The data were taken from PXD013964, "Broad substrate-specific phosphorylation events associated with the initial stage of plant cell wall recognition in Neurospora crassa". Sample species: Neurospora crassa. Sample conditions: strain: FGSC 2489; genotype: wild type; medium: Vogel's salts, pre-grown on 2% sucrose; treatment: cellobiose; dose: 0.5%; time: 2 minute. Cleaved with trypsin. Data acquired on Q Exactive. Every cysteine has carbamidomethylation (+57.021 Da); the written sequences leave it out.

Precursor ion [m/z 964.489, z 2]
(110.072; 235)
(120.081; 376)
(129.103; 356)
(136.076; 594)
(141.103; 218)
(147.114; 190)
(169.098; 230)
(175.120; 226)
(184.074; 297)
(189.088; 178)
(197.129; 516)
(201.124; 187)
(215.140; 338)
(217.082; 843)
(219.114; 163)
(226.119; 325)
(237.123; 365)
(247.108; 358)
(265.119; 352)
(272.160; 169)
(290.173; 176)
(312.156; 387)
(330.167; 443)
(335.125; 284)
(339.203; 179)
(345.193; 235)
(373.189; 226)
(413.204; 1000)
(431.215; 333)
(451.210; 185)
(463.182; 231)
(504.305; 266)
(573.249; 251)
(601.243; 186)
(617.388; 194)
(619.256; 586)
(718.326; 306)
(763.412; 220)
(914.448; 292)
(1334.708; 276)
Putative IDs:
#1 TDITYPAGFMDVITIE[Methyl]K | fairly confident
PTMs: methylation on E16 | Formula: C88H138N18O28S | Monoisotopic mass: 1926.9649 Da | Intensity explained: 73% | Precursor neutral mass: 1926.963 Da | Residues whose order the peaks leave open: T1-D2, P6-V12, T14-I15
Annotated peaks: {"147.114": "y(1) +K", "290.173": "y(2) +E[Methyl]", "504.305": "y(4) +TI", "617.388": "y(5) +I", "1334.708": "y(12)", "217.082": "b(2) +TD", "330.167": "b(3) +I", "431.215": "b(4) +T", "129.103": "y(1)-18", "272.160": "y(2)-18", "312.156": "b(3)-18", "413.204": "b(4)-18", "189.088": "a(2)", "141.103": "PA-28 internal", "169.098": "PA internal", "197.129": "IT-18 internal", "215.140": "IT internal", "226.119": "PAG internal", "237.123": "TY-28 internal", "247.108": "TY-18 internal", "265.119": "TY internal", "373.189": "PAGF internal", "619.256": "PAGFMD internal", "120.081": "immonium F", "136.076": "immonium Y"}